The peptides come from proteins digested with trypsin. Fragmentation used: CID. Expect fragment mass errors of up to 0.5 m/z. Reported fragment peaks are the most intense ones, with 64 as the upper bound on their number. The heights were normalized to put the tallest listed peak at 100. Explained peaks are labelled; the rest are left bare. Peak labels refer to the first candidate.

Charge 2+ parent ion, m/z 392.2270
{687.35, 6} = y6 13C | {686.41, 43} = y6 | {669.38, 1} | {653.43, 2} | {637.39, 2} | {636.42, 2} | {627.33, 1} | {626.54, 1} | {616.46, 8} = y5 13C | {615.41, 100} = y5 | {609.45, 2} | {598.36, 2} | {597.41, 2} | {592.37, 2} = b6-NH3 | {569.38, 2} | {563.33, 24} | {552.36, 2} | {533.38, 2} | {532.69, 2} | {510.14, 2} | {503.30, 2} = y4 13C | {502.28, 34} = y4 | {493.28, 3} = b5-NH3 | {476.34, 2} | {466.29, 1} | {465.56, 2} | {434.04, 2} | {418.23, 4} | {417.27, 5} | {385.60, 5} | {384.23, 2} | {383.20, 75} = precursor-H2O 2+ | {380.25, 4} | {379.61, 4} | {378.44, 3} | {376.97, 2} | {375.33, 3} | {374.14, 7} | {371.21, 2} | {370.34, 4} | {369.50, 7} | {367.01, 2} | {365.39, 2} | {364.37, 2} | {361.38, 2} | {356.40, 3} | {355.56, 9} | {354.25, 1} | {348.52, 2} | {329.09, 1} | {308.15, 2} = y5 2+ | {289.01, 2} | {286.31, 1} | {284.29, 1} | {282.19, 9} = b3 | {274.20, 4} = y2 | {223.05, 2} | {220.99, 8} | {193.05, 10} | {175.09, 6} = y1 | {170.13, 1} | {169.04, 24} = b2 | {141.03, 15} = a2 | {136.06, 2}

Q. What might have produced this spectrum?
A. PALNNVR - 98%

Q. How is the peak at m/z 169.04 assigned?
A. m/z 169.04 is due to b2, that is, the first 2 residues (PA), charge 1+.

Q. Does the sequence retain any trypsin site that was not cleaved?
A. Zero.

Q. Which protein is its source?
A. Acetate kinase (ackA, P37877), residues 354 to 360.